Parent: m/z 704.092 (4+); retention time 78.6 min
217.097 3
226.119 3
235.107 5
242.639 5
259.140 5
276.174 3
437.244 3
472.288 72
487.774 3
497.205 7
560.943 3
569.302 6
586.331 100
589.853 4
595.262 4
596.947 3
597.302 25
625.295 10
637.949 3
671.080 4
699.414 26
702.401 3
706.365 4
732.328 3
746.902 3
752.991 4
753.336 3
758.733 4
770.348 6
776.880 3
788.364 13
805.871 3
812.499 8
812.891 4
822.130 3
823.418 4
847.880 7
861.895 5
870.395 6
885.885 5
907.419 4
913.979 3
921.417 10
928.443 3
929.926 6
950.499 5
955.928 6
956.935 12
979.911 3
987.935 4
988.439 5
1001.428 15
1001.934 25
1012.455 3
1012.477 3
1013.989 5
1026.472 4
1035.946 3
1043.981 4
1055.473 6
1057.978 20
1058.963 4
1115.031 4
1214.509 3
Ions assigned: none
Peptide: no peptide assigned
Neutral mass: 2812.339 Da

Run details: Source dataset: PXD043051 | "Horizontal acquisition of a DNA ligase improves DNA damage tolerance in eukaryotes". organism=Adineta vaga. The sample: material: whole animal soluble protein extract. Digested with trypsin. Data were collected on timsTOF Pro.